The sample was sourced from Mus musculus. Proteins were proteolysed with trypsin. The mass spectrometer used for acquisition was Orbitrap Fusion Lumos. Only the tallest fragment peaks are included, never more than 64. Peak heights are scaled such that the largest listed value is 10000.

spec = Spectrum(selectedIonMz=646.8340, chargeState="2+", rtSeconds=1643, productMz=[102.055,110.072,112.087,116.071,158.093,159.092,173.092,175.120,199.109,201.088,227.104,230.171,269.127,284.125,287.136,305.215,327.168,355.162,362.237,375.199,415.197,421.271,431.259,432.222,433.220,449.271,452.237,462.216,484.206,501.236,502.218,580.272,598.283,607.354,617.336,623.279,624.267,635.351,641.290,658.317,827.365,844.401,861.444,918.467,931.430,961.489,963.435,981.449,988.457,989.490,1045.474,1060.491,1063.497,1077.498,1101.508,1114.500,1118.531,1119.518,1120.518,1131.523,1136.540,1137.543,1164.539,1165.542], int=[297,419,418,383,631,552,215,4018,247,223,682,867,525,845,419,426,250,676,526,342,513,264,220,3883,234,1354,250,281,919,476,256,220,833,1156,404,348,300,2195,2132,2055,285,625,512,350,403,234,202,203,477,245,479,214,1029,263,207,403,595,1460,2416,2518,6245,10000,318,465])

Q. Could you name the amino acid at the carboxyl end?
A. Arginine, symbol R.

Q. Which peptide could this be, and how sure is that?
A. [TMTpro]-GSWPEGAER, probability 99%

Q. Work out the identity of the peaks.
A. y1 175.120, y3 375.199, y4 432.222, y6 658.317, y7 844.401, y8 931.430, b1 362.237, b2 449.271, b3 635.351, b5 861.444, b6 918.467, y1-NH3 158.093, y2-NH3 287.136, y4-NH3 415.197, y6-NH3 641.290, y7-NH3 827.365, b2-H2O 431.259, b3-H2O 617.336, a2 421.271, a3 607.354, int(PEG) 284.125, int(PEGA) 355.162, int(PEGAE) 484.206, immonium E 102.055, immonium R-NH3 112.087, immonium W 159.092, intact tag 305.215

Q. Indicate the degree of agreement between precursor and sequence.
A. The theoretical value, m/z 646.8314, yields a relative error of +4.1 ppm.

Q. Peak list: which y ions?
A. y1, y3, y4, y6, y7 and y8.

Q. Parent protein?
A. Microtubule-associated protein 1A (Map1a, Q9QYR6), residues 2369 to 2377.